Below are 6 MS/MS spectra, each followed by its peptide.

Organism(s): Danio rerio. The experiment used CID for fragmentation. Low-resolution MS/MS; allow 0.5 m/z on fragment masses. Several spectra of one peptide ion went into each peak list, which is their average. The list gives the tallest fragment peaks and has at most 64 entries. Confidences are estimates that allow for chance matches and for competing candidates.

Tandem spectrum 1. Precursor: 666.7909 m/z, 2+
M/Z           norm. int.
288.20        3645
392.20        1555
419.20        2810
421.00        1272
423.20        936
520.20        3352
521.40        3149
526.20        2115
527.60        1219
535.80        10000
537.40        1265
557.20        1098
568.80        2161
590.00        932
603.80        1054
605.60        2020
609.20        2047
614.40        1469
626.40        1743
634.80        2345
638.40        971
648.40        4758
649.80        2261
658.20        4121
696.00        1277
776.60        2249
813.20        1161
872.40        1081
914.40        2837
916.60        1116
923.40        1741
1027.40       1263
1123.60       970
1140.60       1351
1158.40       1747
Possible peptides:
#1 DFM(+15.99)M(+15.99)QQTMLR 99%
Interpreted peaks:
288.20 y2
392.20 b3-H2O
419.20 y3
520.20 y4
535.80 y8(2+)
557.20 b4
609.20 y9(2+)
648.40 y5
658.20 p-H2O(2+)
776.60 y6
813.20 b6
914.40 b7
923.40 y7
1027.40 b8-H2O
1158.40 b9

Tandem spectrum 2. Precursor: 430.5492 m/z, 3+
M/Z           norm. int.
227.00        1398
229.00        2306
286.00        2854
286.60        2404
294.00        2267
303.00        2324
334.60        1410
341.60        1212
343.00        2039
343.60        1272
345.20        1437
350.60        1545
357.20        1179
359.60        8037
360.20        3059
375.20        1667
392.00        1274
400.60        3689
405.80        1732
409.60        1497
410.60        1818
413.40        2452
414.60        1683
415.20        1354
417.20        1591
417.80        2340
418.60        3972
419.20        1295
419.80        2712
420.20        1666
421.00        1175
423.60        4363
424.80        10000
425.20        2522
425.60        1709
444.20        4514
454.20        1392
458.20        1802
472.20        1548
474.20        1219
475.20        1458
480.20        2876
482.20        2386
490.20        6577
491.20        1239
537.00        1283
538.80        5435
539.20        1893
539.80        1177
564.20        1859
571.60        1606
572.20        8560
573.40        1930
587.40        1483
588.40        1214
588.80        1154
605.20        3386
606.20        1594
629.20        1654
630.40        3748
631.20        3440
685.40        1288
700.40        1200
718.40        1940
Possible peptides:
#1 DSQLQLDDSLR 99%
Interpreted peaks:
286.60 b5(2+)
303.00 y5(2+) or a3
359.60 y6(2+)
375.20 y3
400.60 b7(2+)
423.60 y7(2+)
424.80 p-H2O(3+)
444.20 b4
458.20 b8(2+)
480.20 y8(2+)
490.20 y4
491.20 y4 iso1
572.20 b5
605.20 y5
606.20 y5 iso1
685.40 b6
718.40 y6

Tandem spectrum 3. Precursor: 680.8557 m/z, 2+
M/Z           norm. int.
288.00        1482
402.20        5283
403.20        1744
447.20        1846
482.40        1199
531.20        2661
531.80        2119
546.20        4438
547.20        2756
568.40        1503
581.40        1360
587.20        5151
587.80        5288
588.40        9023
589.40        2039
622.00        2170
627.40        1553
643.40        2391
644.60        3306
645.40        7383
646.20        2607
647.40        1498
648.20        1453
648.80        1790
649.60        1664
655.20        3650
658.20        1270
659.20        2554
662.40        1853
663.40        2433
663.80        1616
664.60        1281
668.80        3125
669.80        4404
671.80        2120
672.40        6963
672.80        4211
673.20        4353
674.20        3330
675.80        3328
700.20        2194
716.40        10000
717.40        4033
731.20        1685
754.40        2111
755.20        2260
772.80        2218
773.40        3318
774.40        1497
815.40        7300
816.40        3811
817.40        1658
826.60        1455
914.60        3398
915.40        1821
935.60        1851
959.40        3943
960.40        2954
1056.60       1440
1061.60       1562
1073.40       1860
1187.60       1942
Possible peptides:
#1 DALM(+15.99)VVQWNLR 99%
Interpreted peaks:
288.00 y2
402.20 y3
403.20 y3 iso1
447.20 b4
531.20 y8(2+)
546.20 b5
587.80 y9(2+)
588.40 y4
589.40 y4 iso1
627.40 b6-H2O
645.40 b6
671.80 p-H2O(2+)
716.40 y5
717.40 y5 iso1
773.40 b7
774.40 b7 iso1
815.40 y6
816.40 y6 iso1
914.60 y7
915.40 y7 iso1
959.40 b8
960.40 b8 iso1
1056.60 b9-NH3
1061.60 y8
1073.40 b9

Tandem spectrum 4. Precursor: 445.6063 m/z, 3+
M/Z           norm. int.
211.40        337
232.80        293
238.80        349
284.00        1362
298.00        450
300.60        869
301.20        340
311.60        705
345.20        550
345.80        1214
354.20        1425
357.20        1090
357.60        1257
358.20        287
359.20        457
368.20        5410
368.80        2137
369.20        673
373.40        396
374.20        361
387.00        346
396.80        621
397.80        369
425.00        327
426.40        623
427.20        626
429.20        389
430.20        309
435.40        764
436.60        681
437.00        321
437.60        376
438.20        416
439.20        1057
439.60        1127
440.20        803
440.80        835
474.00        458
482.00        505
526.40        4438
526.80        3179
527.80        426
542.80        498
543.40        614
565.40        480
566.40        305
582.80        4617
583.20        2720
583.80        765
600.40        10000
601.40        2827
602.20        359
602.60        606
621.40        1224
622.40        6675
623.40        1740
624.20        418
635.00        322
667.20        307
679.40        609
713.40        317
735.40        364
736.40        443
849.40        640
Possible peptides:
#1 GLLPQLIGVAPEK 99%
Interpreted peaks:
284.00 b3
300.60 y6(2+)
357.60 y7(2+)
368.20 b7(2+)
439.60 p-H2O(3+)
526.40 y10(2+)
543.40 y5
582.80 y11(2+)
600.40 y6
601.40 y6 iso1
622.40 b6
623.40 b6 iso1
713.40 y7
735.40 b7

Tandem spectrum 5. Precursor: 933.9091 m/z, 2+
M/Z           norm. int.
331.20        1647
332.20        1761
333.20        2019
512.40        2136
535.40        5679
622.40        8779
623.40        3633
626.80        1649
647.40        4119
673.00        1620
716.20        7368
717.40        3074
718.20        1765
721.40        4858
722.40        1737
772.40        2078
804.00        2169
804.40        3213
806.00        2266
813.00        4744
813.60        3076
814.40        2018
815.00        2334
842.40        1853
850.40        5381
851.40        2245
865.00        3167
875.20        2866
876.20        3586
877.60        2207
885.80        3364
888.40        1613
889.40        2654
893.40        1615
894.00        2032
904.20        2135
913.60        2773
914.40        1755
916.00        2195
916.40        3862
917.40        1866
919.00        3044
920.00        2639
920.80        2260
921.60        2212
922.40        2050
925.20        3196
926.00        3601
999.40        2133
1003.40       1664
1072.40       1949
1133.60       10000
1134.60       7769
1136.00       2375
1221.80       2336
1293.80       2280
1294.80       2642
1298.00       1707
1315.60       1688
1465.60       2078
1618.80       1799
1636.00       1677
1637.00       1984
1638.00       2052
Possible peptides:
#1 EIC(+57.02)GNC(+57.02)PDAEVSGFVGR 99%
Interpreted peaks:
331.20 y3
535.40 y5
622.40 y6
623.40 y6 iso1
647.40 y12(2+)
716.20 b6-H2O
721.40 y7
722.40 y7 iso1
804.00 y15-H2O(2+)
813.00 y15(2+)
850.40 y8
851.40 y8 iso1
925.20 p-H2O(2+)
999.40 b9-H2O
1133.60 y11
1134.60 y11 iso1
1315.60 b12-NH3

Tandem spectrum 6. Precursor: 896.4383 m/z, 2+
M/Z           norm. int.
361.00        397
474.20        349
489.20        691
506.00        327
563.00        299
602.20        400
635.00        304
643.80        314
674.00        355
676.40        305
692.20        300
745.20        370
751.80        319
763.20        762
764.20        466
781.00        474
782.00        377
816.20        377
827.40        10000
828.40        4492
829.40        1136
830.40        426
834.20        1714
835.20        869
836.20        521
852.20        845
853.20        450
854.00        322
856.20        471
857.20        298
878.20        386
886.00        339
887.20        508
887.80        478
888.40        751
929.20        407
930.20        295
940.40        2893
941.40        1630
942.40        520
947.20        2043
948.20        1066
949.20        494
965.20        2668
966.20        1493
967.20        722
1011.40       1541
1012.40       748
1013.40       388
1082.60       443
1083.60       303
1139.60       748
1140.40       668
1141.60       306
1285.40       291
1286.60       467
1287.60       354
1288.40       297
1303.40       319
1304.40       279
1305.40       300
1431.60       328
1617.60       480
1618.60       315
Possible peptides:
#1 EC(+57.02)SEFGAALPQIQSVR 99%
Interpreted peaks:
361.00 y3
489.20 y4
506.00 b4
602.20 y5
635.00 b5-H2O
643.80 y12(2+)
692.20 b6-H2O
751.80 y14(2+)
763.20 b7-H2O
764.20 b7-H2O iso1
827.40 y7
828.40 y7 iso1
834.20 b8-H2O
835.20 b8-H2O iso1
852.20 b8
853.20 b8 iso1
940.40 y8
941.40 y8 iso1
947.20 b9-H2O
948.20 b9-H2O iso1
965.20 b9
966.20 b9 iso1
1011.40 y9
1012.40 y9 iso1
1082.60 y10
1083.60 y10 iso1
1139.60 y11
1140.40 y11 iso1
1285.40 b12-H2O
1286.60 y12
1287.60 y12 iso1
1303.40 b12
1304.40 b12 iso1
1431.60 b13
1617.60 b15
1618.60 b15 iso1